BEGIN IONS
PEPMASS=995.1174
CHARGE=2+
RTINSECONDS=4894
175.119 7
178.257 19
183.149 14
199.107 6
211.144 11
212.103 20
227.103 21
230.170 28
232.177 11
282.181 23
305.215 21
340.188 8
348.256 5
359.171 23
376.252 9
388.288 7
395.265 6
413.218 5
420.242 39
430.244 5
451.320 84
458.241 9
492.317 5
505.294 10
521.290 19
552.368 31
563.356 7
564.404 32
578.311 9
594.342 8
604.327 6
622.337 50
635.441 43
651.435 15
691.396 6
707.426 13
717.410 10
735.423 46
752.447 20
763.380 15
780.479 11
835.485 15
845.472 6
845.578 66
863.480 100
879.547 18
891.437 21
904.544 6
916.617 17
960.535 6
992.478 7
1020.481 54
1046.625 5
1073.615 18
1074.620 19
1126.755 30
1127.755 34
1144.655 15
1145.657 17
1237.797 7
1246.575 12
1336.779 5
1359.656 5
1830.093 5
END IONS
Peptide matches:
1. [+304.2071]-DTTLQPLAPIALK[+304.2071] | 0.99
PTMs: a TMTpro tag on the N-terminus and a TMTpro tag on K13
Chemical formula: C79[13C]14H159N17[15N]4O25
Calculated mass: 1988.2167 Da
Error: +1.8 ppm
Bonds covered: 11 of 12
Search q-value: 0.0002
Species: Mus musculus
Measured neutral mass: 1988.220 Da
Ions assigned:
863.480 → b5
451.320 → y1
845.578 → y5
622.337 → b3
735.423 → b4
635.441 → y3
420.242 → b1
1127.755 → y8 isotope
564.404 → y2
1126.755 → y8
282.181 → int PLA
305.215 → intact tag
521.290 → b2
1074.620 → b7 isotope
1073.615 → b7
1145.657 → b8 isotope
916.617 → y6
1144.655 → b8
835.485 → a5
183.149 → int PL-CO
707.426 → a4
211.144 → int PL
717.410 → b4-H2O
594.342 → a3
563.356 → int PLAPIA
845.472 → b5-H2O
395.265 → int LAPI
604.327 → b3-H2O
960.535 → b6
492.317 → int PLAPI
1336.779 → b10-H2O

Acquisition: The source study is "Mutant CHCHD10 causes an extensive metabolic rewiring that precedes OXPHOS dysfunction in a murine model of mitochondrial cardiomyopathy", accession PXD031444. The sample material stems from Mus musculus. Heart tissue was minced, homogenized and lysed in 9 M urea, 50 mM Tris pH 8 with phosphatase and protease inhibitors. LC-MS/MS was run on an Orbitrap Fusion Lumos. Recorded for this sample: material: heart. The proteins underwent trypsin digestion. Fragmentation was carried out by HCD, with Orbitrap Fusion Lumos as the instrument.